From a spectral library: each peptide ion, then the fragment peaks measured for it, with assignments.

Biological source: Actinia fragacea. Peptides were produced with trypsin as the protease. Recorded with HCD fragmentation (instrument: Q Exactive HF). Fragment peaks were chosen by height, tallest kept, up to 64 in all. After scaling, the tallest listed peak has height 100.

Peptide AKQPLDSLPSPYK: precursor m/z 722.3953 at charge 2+
101.0715 8 Q immonium
120.0812 5
124.0635 4
129.0660 4
129.1026 50 y1-H2O+
130.0866 5 y1-NH3+
136.0759 11 Y immonium
147.1130 15 y1+
169.1337 6
171.1495 21
175.1194 7
182.1294 5 b2-H2O+
185.1655 5
187.1444 8
197.1288 15
199.1443 12
200.1397 44 b2+
201.0874 5
205.0973 5
215.1392 9
217.1373 5
222.1242 9
230.0769 5
268.1659 10
284.1602 4
285.1556 11
310.1897 13 b3-H2O+
311.1725 5 b3-NH3+
314.1715 4
315.2030 10
326.1716 5 internal PLD
328.1984 46 b3+
345.1045 16
374.2403 11
407.2297 15 y3+
413.2038 5 internal PLDS
444.1721 8
454.2300 4 internal QPLD
489.2673 11
494.2600 5 y4+
543.2405 14
557.2571 6
573.3030 6 y5-H2O+
591.3140 37 y5+
604.2952 6
607.3645 14
613.8250 23 y11-H2O++
675.3314 28
692.3605 5
704.4032 5 y6+
788.4166 6
789.4099 100
791.4296 11 y7+
902.4816 16
906.4558 11 y8+
1017.5236 6
1019.5425 7 y9+
1031.5010 14
1116.5928 100 y10+
1131.5660 8
1160.5414 8
1227.6256 10 y11-NH3+
1231.5782 15
1246.5905 24
Match probability: 99%

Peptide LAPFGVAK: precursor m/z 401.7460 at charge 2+
102.0554 3
104.0534 8
110.0718 4
120.0812 10 F immonium
129.1026 36 y1-H2O+
130.0866 16 y1-NH3+
136.0759 5
141.1025 7
143.1183 4 internal VA-CO
147.1131 24 y1+
157.1339 87 a2+
159.0920 4
169.1338 9
171.1132 7 internal VA
173.1289 5
175.1191 11
183.1494 3
185.1289 37 b2+
187.1445 10
199.1811 5
200.1396 8 y2-H2O+
201.1235 5 y2-NH3+
203.0661 3
205.0975 3 internal FG
217.1342 34 internal PF-CO
218.1503 24 y2+
227.1759 5
228.1347 3 internal GVA
229.1187 3
230.1503 6
231.1709 4
244.1658 8
245.1290 19 internal PF
247.0750 3
249.0984 3
251.1507 5
288.2040 4
302.1504 32 internal PFG
304.1663 6 internal FGV
309.6845 100 y6++
317.2188 8 y3+
330.1822 3
334.1074 3
364.2355 4
373.1875 4 internal APFG
373.2237 30
374.2409 47 y4+
375.2035 5 internal FGVA
379.2106 3
411.2463 4
444.2609 15
472.2561 16 internal PFGVA
473.3110 4
490.2661 5
521.3087 60 y5+
524.2653 4
531.2930 3
558.3152 3
589.3311 8
600.3503 4
617.3672 3
618.3615 77 y6+
643.4147 9
689.3979 11 y7+
Match probability: 99%